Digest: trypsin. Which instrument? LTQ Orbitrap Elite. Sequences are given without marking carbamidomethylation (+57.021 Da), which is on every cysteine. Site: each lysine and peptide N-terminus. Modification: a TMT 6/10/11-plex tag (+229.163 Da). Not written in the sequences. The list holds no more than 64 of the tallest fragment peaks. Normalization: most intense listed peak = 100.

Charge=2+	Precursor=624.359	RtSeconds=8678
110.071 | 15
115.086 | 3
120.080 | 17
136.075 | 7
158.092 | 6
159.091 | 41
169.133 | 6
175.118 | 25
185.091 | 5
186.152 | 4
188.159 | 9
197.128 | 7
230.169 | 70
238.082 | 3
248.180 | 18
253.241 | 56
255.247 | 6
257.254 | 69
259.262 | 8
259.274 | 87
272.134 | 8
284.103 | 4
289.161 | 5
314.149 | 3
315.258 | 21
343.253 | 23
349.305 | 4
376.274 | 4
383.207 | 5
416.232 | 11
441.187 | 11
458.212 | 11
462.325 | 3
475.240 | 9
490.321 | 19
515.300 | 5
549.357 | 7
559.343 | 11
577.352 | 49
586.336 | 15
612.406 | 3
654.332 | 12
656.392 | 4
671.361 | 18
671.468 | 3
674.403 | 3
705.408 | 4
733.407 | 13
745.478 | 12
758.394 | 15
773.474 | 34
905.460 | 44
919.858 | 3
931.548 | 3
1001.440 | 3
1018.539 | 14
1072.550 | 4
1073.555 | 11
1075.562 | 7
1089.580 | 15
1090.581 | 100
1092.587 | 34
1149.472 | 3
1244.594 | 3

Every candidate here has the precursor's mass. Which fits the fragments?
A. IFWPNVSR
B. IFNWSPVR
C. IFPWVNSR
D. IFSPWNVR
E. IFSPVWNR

Selected: E, IFSPVWNR. In terms of matched b and y ions, the counts are 5 for A, 5 for B, 5 for C, 8 for D and 11 for E.

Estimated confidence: confident
Ions assigned: {"imm F": 120.08, "y1-NH3": 158.09, "imm W": 159.09, "y1": 175.12, "whole tag": 230.17, "y2-NH3": 272.13, "y2": 289.16, "a1": 315.26, "b1": 343.25, "int PVW": 383.21, "y3-NH3": 458.21, "a2": 462.33, "y3": 475.24, "b2": 490.32, "a3": 549.36, "b3-H2O": 559.34, "b3": 577.35, "y5-NH3": 654.33, "b4-H2O": 656.39, "y5": 671.36, "b4": 674.40, "a5": 745.48, "y6": 758.39, "b5": 773.47, "y7": 905.46}